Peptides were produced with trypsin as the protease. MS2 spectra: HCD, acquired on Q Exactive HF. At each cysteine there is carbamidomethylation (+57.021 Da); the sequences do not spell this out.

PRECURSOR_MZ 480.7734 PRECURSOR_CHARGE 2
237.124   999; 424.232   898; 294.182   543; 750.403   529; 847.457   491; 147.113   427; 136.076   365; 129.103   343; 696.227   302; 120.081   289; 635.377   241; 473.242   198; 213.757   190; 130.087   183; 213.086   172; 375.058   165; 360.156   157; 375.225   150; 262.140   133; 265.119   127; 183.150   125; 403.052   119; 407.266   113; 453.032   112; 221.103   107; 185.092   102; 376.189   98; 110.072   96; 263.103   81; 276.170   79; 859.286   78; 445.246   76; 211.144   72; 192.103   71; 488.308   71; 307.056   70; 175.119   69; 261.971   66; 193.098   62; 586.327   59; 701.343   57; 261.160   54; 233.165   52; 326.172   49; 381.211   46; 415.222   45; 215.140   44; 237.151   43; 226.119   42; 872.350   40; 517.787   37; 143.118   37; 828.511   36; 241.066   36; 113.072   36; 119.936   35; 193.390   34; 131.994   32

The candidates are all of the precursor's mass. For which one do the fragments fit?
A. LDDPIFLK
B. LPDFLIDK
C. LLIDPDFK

Answer: B

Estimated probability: 0.99
Ions assigned: 424.232 y7++ | 750.403 y6+ | 847.457 y7+ | 147.113 y1+ | 129.103 y1-H2O+ | 120.081 immonium F | 635.377 y5+ | 473.242 b4+ | 130.087 y1-NH3+ | 213.086 internal PD | 360.156 internal PDF | 375.225 y3+ | 262.140 y2+ | 183.150 a2+ | 185.092 internal PD-CO | 376.189 internal DFL | 263.103 internal DF | 445.246 a4+ | 211.144 b2+ | 488.308 y4+ | 586.327 b5+ | 261.160 internal FL | 233.165 internal FL-CO | 326.172 b3+ | 415.222 y7-H2O++